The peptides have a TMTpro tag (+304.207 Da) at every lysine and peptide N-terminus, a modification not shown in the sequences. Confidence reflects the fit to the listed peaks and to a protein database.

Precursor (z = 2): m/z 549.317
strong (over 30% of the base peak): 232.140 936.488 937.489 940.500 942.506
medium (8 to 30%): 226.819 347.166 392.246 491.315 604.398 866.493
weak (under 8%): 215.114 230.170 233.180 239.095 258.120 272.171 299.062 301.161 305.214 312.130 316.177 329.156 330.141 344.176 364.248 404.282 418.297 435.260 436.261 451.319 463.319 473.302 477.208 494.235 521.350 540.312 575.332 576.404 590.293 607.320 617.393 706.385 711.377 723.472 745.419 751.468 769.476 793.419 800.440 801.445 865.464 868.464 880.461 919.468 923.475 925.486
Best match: SVLFDGR (0.99)
PTMs: only the fixed ones | Formula: C43[13C]7H81N11[15N]2O14 | Theoretical neutral mass: 1096.6201 Da | Bonds covered: 5 of 6 | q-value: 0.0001 | From protein: DNA-directed RNA polymerase subunit beta (rpoB, Q6MJ09) | Taxon: Bdellovibrio bacteriovorus | Stretches of unproven order: G6-R7
Fragment matches:
y2 232.14
b5 866.49
b3 604.40
b2 491.32
b1 392.25
y3 347.17
y2-NH3 215.11
y3-NH3 330.14
b4 751.47
whole tag 305.21
a2 463.32
y5 607.32
y4 494.24
y6 706.39
y3-H2O 329.16
y4-NH3 477.21
a3 576.40
y5-NH3 590.29
a4 723.47
b2-H2O 473.30
parent-H2O²⁺ 540.31
a1 364.25

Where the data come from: The analysed material came from Bdellovibrio bacteriovorus HD100. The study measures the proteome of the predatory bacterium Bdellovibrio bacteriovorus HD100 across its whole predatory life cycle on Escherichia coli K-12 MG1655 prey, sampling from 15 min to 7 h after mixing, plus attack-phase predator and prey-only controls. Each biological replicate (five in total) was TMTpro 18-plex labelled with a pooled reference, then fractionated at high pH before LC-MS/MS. The sample: strain: HD100 and K-12 MG1655; material: cell pellet; genotype: wild type; medium: Ca/HEPES buffer. Enzymatic digestion was performed using trypsin. Measurements were performed with Orbitrap Fusion Lumos as the instrument.